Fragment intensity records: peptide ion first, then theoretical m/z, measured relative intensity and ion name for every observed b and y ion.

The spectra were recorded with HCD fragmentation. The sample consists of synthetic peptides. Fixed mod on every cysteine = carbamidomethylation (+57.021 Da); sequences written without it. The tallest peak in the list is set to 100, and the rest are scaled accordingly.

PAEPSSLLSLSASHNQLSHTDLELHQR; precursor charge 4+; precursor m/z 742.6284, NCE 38
169.097 100 b2
175.119 45 y1
298.140 59 b3
303.178 11 y2
395.193 7 b4
440.236 17 y3
553.320 23 y4
569.257 7 b6
618.310 5 y10²⁺
658.324 9 y17³⁺
682.363 20 y5
689.354 8 b14²⁺
795.447 32 y6
795.903 8 y13²⁺
864.432 8 y14²⁺
882.457 6 b9
910.463 18 b18²⁺
910.474 18 y7
943.467 18 y16²⁺
986.983 11 y17²⁺
1011.522 19 y8
1087.030 20 b21²⁺
1087.041 20 y19²⁺
1143.572 9 b22²⁺
1143.583 9 y20²⁺
1148.581 13 y9
1235.613 20 y10

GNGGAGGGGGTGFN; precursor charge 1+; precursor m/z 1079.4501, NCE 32
133.061 75 y1
172.072 23 b2
229.093 68 b3
280.129 100 y2
286.115 70 b4
337.151 47 y3
357.152 44 b5
414.173 64 b6
438.198 64 y4
471.195 50 b7
495.220 36 y5
528.216 29 b8
552.241 41 y6
585.238 24 b9
609.263 43 y7
642.259 20 b10
666.284 47 y8
723.306 59 y9
908.386 44 y12

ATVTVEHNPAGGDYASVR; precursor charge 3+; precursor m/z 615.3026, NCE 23
173.092 19 b2
175.119 2 y1
272.160 2 b3
274.187 1 y2
298.164 3 y5²⁺
355.677 1 y6²⁺
361.219 7 y3
373.208 7 b4
384.188 1 y7²⁺
412.698 3 y8²⁺
426.714 8 b8²⁺
432.257 16 y4
472.277 2 b5
475.241 12 b9²⁺
510.759 14 b10²⁺
539.270 5 b11²⁺
553.765 2 y11²⁺
567.781 2 b12²⁺
595.320 16 y5
601.319 1 b6
622.294 8 y12²⁺
625.294 6 b13²⁺
686.816 19 y13²⁺
706.826 2 b14²⁺
710.347 8 y6
736.350 28 y14²⁺
738.378 1 b7
742.344 2 b15²⁺
767.368 16 y7
786.874 97 y15²⁺
824.390 100 y8
835.394 2 b17²⁺
836.408 66 y16²⁺
852.421 28 b8
886.932 4 y17²⁺
895.427 6 y9
949.474 1 b9
992.480 11 y10
1020.511 3 b10
1077.532 2 b11
1106.522 3 y11
1134.554 1 b12
1243.581 1 y12
1249.581 2 b13

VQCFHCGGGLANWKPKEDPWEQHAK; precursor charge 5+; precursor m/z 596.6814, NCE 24
147.113 5 y1
218.150 6 y2
228.134 47 b2
336.650 4 b5²⁺
355.209 2 y3
388.165 5 b3
416.665 4 b6²⁺
445.176 4 b7²⁺
448.225 100 y7²⁺
483.267 7 y4
505.738 2 y8²⁺
558.739 2 b10²⁺
560.283 4 y13³⁺
598.297 5 y14³⁺
612.310 29 y5
621.976 2 y15³⁺
651.279 4 b12²⁺
672.292 3 b5
682.833 29 y11²⁺
695.652 36 b18³⁺
697.685 4 y18³⁺
746.881 6 y12²⁺
770.036 13 y20³⁺
798.389 7 y6
815.722 5 y21³⁺
895.442 29 y7
896.942 5 y14²⁺

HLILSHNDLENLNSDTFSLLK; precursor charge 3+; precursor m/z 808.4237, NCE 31
147.113 22 y1
251.150 70 b2
260.197 21 y2
351.208 7 b6²⁺
364.234 20 b3
373.281 6 y3
408.230 8 b7²⁺
460.313 5 y4
465.743 100 b8²⁺
477.318 6 b4
522.285 20 b9²⁺
564.350 5 b5
586.807 28 b10²⁺
643.828 37 b11²⁺
700.370 17 b12²⁺
708.429 17 y6
910.488 23 y8
930.460 5 y16²⁺
930.479 5 b8
1024.531 44 y9
1137.615 8 y10
1172.606 6 b10
1251.658 8 y11
1380.701 8 y12

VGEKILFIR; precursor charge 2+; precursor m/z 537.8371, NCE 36
157.097 13 b2
175.119 21 y1
286.140 7 b3
288.203 7 y2
395.271 14 y6²⁺
414.235 6 b4
435.271 28 y3
450.781 4 b8²⁺
459.792 1 y7²⁺
488.303 26 y8²⁺
527.319 9 b5
548.355 92 y4
640.403 2 b6
661.440 100 y5
787.471 1 b7
789.535 34 y6
918.577 12 y7
975.599 25 y8

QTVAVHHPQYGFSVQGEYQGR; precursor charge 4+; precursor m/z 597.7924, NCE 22
175.119 1 y1
230.114 2 b2
232.140 11 y2
262.135 7 y4²⁺
326.656 1 y5²⁺
355.167 6 y6²⁺
360.199 11 y3
419.196 26 y7²⁺
468.730 4 y8²⁺
484.905 5 b13³⁺
512.246 5 y9²⁺
517.928 2 b14³⁺
523.262 35 y4
560.615 7 b15³⁺
579.622 8 b16³⁺
581.294 2 b10²⁺
609.804 3 b11²⁺
622.636 1 b17³⁺
652.305 12 y5
683.339 14 b12²⁺
709.326 100 y6
720.352 1 y19³⁺
726.855 71 b13²⁺
754.035 2 y20³⁺
776.389 31 b14²⁺
837.385 24 y7
840.418 11 b15²⁺
868.929 6 b16²⁺
933.450 4 b17²⁺

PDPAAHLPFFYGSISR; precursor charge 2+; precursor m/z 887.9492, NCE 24
175.119 2 y1
213.087 3 b2
262.151 1 y2
310.140 1 b3
381.177 4 b4
452.214 10 b5
519.289 2 y5
589.273 13 b6
662.346 4 y11²⁺
682.352 2 y6
697.864 3 y12²⁺
702.357 38 b7
733.383 1 y13²⁺
757.377 1 b14²⁺
781.909 100 y14²⁺
799.410 1 b8
829.420 1 y7
839.423 3 y15²⁺
946.478 1 b9
976.489 1 y8
1073.542 57 y9
1093.547 1 b10
1186.625 13 y10
1256.610 1 b11
1313.631 1 b12
1323.684 11 y11
1394.722 3 y12
1465.759 1 y13
1562.811 1 y14

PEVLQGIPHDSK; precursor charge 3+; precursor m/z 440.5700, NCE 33
147.113 17 y1
227.103 28 b2
234.145 25 y2
243.619 3 y4²⁺
292.145 31 y5²⁺
326.171 31 b3
349.172 20 y3
439.255 15 b4
486.231 20 y4
497.769 2 y9²⁺
567.314 4 b5
583.283 100 y5
624.335 19 b6
696.367 3 y6
753.389 8 y7
881.448 2 y8

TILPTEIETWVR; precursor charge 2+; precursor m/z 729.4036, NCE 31
175.119 22 y1
215.139 100 b2
328.223 15 b3
460.267 4 y3
517.269 3 y8²⁺
561.314 9 y4
565.796 77 y9²⁺
622.338 31 y10²⁺
690.357 17 y5
803.441 19 y6
932.484 18 y7
1033.531 19 y8
1130.584 77 y9
1243.668 12 y10

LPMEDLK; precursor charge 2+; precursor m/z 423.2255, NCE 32
147.113 34 y1
211.144 9 b2
260.197 100 y2
318.157 1 y5²⁺
342.185 1 b3
366.683 81 y6²⁺
375.224 16 y3
471.227 1 b4
504.266 27 y4
586.254 19 b5
635.307 70 y5
732.360 72 y6

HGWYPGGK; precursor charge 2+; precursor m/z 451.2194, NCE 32
147.113 53 y1
195.088 41 b2
204.134 24 y2
261.156 18 y3
358.208 100 y4
381.167 23 b3
521.272 22 y5
544.230 29 b4
698.305 7 b6
707.351 17 y6
755.326 7 b7
764.373 35 y7

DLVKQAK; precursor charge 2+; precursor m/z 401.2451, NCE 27
147.113 14 y1
218.150 7 y2
229.118 52 b2
237.655 1 y4²⁺
287.190 19 y5²⁺
292.674 1 b5²⁺
328.192 17 b6²⁺
343.732 35 y6²⁺
346.208 23 y3
474.303 66 y4
573.372 100 y5
584.340 6 b5
655.377 5 b6
686.456 1 y6